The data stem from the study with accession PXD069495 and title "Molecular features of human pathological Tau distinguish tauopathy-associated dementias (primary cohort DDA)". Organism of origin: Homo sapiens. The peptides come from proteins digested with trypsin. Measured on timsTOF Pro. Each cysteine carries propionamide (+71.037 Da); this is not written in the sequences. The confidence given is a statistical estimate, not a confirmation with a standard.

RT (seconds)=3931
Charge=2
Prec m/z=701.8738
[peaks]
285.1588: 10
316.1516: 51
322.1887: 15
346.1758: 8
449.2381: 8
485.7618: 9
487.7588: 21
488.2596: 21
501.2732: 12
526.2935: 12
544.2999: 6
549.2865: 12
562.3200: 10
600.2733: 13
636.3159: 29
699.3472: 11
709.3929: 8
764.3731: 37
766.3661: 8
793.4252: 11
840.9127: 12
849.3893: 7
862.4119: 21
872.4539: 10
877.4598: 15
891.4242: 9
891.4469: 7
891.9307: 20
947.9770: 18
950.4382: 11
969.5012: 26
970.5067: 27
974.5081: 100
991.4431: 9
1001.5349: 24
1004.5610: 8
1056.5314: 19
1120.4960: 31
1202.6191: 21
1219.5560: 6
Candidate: SIDLPIQSSLCR
Reliability: firm, 99%
Lower-ranked matches: none
Elemental formula: C59H103N17O20S
Calculated mass: 1401.7286 Da
Precursor error: +3.2 ppm
Matched intensity: 46%
Bonds covered: 7 of 11
Protein match: Heat shock 70 kDa protein 4L (HSPA4L, O95757)
Protein's organism: Homo sapiens
Neutral mass: 1401.733 Da
Residues the ladder does not order: S1-I2, S9-R12
Ion assignments: 974.5081 y8 | 316.1516 b3 | 764.3731 y6 | 636.3159 y5 | 1202.6191 y10 | 488.2596 y8++ M+1 | 487.7588 y8++ | 877.4598 y7 | 549.2865 y4 | 526.2935 b5 | 544.2999 y9++
Another precursor seems to contribute: NAVEEYVYDFR (2+, m/z 702.83): 285.1588 b3 | 322.1887 y2 | 699.3472 y5 | 862.4119 y6 | 1120.4960 y8